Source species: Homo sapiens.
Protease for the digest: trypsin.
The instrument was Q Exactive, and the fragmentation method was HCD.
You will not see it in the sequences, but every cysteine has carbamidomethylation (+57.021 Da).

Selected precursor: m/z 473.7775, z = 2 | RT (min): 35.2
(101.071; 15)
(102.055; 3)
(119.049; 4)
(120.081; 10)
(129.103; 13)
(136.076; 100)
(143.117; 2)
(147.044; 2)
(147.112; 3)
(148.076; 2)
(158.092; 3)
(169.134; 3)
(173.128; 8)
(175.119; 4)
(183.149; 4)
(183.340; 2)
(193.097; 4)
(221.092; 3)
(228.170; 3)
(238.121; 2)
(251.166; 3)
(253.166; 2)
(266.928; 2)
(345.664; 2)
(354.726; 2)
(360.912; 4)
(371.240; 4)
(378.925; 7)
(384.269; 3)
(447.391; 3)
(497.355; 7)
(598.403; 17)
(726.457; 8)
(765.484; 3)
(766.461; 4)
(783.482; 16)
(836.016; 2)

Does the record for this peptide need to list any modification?
No, nothing to report.

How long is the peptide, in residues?
A total of 8 residues.

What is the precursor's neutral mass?
945.540 Da; that is (m/z − 1.00728) times 2.

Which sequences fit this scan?
#1 YGQVKPVR - 99%

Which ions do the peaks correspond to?
136.076 is Imm-Y, 598.403 is y5, 783.482 is y7, 101.071 is Imm-Q, 726.457 is y6, 371.240 is y3, 175.119 is y1, 766.461 is y7-17, 193.097 is a2, 228.170 is internal-VK, 221.092 is b2, 158.092 is y1-17

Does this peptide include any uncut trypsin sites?
No site was missed.